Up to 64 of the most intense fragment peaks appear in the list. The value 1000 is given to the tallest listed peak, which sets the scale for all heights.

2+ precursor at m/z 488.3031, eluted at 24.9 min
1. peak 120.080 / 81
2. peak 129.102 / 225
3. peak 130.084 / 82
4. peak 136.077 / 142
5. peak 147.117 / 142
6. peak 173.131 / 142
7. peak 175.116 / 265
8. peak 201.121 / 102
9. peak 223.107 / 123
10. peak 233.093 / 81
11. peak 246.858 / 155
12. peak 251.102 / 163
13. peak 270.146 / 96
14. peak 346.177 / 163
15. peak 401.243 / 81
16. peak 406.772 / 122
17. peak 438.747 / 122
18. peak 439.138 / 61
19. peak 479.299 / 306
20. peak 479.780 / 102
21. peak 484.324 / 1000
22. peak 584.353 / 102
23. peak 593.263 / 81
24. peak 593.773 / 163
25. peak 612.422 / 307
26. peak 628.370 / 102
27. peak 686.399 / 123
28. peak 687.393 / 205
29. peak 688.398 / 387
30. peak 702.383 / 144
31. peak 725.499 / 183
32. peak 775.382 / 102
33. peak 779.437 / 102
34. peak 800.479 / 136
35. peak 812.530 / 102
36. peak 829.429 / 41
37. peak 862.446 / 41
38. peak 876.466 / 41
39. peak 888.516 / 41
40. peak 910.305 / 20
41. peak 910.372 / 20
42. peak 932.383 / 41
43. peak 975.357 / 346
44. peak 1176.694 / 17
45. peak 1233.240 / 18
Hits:
- YSLKPLVR (0.99)
PTMs: none
Backbone bonds with an ion: 5 of 7
From protein: Phosphoglycerate kinase (CEY00_Acc21567, A0A2R6PR64)
Neutral mass: 974.592 Da
Order not fixed by the main ion series: P5-V7
Ion assignments: 136.08 = imm Y, 175.12 = y1, 201.12 = internal SL, 223.11 = a2, 233.09 = b2-H2O, 251.10 = b2, 346.18 = b3-H2O, 401.24 = b7²⁺, 406.77 = y7²⁺, 479.30 = prec-H2O²⁺, 479.78 = prec-NH3²⁺, 484.32 = y4, 612.42 = y5, 725.50 = y6, 812.53 = y7

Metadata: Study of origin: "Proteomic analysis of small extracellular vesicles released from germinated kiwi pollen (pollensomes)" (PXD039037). The sample was prepared from Actinidia chinensis. Recorded for this sample: material: extracellular vesicles from pollen; treatment: germinated pollen; medium: germination medium (10% sucrose, boric acid, calcium nitrate). The sample was digested using trypsin. What were the spectra measured on? TripleTOF 6600.